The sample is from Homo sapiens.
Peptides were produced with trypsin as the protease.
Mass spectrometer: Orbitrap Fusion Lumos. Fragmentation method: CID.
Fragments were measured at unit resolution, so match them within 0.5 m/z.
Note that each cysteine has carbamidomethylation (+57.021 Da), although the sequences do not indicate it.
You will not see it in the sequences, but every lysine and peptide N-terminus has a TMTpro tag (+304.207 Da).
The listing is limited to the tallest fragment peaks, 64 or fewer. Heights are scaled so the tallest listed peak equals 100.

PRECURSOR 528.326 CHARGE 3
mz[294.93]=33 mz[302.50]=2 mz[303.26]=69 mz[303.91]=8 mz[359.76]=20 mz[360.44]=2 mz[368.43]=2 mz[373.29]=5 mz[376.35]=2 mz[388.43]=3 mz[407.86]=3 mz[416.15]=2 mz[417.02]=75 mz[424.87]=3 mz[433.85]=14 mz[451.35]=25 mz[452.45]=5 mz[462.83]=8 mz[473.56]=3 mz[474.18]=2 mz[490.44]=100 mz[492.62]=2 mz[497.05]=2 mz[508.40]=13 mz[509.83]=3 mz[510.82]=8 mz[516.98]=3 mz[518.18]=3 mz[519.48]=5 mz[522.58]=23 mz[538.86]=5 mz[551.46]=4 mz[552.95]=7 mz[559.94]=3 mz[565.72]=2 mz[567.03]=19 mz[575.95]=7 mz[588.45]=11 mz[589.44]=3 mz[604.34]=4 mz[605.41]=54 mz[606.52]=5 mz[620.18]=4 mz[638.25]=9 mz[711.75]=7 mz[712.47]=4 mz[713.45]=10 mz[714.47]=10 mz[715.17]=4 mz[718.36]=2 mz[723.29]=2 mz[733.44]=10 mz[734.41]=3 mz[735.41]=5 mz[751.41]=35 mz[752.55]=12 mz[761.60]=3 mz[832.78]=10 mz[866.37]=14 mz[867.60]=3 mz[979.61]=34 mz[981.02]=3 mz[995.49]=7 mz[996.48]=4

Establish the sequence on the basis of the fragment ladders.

A neutral mass of 1581.956 Da follows from the precursor at m/z 528.326 with charge 3+.

y ions read from the C-terminal end; the starting point is water plus a proton (19.018):
y1 451.35: +432.33 = K(+304.21)
y2 588.45: +137.10 = H
y3 735.41: +146.96 = F
MH+ exceeds the last y ion by 847.55, corresponding to residues left unassigned

b series (read from the N-terminus; start 1.007, a proton):
b2 551.46: +550.45 = possibly D + M, or F + V, or M(+15.99) + V, after taking off the terminal +304.21 (order not shown)
b3 638.25: +86.79 = S
b4 751.41: +113.16 = L/I
b6 995.49: +244.08 = possibly D + E, or F + P, or L/I + M, or M(+15.99) + P (order not shown)
From the final b ion to the full peptide (MH+, water subtracted): 569.46 = possibly H + K(+304.21) (order not shown)

Between the cleavages of b 751.41 and y 735.41, by the precursor mass: 97.15 = P

What the steps support is [gap 550.45]SLPFHK; they leave the rest open. Any L could be I.

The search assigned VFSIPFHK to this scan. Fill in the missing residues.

The gap of 550.45 is (+304.21)-VF, calculated 550.344.
Its calculated mass is 1581.953 Da, and the precursor gives 1581.956.

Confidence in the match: 99%
Peaks accounted for: y2++ 294.93 | y4++ 417.02 | y1 451.35 | y1 isotope 452.45 | y5++ 473.56 | y6++ 516.98 | precursor-H2O+++ 522.58 | b2 551.46 | b7++ 567.03 | y2 588.45 | y2 isotope 589.44 | b3 638.25 | b4-H2O 733.44 | b4-H2O isotope 734.41 | y3 735.41 | b4 751.41 | b4 isotope 752.55 | b6 995.49 | b6 isotope 996.48